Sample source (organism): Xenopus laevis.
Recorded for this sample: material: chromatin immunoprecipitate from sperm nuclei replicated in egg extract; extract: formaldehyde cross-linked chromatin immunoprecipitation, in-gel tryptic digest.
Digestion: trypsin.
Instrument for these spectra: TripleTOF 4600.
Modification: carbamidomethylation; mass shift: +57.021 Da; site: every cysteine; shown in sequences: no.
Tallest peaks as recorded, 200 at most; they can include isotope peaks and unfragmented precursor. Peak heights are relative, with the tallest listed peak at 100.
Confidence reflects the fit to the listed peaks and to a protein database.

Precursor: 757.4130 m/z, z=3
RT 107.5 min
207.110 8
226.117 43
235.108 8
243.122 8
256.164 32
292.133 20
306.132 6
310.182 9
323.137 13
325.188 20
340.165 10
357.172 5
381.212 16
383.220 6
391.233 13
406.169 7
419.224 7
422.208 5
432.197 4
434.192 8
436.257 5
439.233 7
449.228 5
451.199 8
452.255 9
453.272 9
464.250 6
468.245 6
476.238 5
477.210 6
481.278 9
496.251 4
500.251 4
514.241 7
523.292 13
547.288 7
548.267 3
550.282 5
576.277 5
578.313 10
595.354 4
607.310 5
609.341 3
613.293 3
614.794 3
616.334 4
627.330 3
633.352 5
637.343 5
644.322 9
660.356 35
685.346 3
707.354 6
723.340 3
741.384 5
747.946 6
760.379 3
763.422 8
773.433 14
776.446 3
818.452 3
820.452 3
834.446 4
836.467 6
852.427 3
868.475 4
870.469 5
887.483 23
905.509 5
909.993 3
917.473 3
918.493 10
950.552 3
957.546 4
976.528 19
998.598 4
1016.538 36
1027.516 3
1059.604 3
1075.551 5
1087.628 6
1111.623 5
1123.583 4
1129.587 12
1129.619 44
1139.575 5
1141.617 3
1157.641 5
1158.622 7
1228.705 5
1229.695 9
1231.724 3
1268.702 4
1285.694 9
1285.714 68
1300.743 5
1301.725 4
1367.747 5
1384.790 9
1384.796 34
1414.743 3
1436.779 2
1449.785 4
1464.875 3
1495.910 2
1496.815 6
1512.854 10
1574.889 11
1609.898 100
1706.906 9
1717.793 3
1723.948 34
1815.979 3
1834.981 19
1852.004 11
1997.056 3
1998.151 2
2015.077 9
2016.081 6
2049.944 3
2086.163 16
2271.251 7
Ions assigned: y2 310.182, y3 381.212, y4 452.255, y5 523.292, y6 660.356, y7 773.433, y8 887.483, y9 1016.538, y10 1129.587, y12 1285.694, y13 1384.790, y14 1512.854, y15 1609.898, y16 1723.948, y17 1852.004, y18 2015.077, b3 256.164, b4 419.224, b5 547.288, b11 1141.617, b17++ 909.993, y8-NH3 870.469, y9-NH3++ 500.251, y13-NH3 1367.747, y16-NH3 1706.906, y17-NH3 1834.981, y18-H2O 1997.056, b6-NH3 644.322, b11-H2O 1123.583, int PQV 325.188, int QNP 340.165, int NPQV 439.233, int AYQN 477.210, int PQVGV 481.278, y18 isotope 2016.081
Putative peptide: ALAYQNPQVGVLENLHAAAYK
P(correct): 99%
Modifications: none
Elemental formula: C103H160N28O30
Intensity explained: 44%
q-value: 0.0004